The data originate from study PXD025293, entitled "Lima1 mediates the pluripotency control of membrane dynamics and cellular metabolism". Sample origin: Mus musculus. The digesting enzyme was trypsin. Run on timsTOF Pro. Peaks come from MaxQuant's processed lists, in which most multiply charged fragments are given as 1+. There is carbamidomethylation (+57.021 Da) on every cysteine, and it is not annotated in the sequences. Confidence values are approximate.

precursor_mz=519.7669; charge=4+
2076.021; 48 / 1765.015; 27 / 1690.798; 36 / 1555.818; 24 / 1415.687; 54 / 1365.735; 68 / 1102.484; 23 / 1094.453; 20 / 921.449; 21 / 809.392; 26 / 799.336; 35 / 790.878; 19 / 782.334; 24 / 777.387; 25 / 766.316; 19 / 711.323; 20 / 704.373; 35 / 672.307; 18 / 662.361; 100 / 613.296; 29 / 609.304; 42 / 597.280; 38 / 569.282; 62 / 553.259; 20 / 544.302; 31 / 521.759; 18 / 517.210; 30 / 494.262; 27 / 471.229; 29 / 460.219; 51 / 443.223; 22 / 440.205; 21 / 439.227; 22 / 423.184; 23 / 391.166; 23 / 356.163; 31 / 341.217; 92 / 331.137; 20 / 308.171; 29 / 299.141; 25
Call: QT[-18.0106]FTHNPLLQHDPSHPPK 20% or QTFT[-18.0106]HNPLLQHDPSHPPK 20% or anything else 60%
Too few site-determining ions to place the modification firmly.
Neutral mass: 2075.038 Da
Marked peaks (top candidate): {"y3 +PPK": 341.217, "y6 +PSH": 662.361, "y7 +D": 777.387, "y9(2+) +QH": 521.759, "y12 +PLL": 1365.735, "b4": 460.219, "b5 +H": 597.280, "b5(2+)": 299.141, "b6 +N": 711.323, "b6(2+)": 356.163, "b8 +PL": 921.449, "b14-18(2+)": 790.878, "a5": 569.282, "internal PLLQHD": 704.373}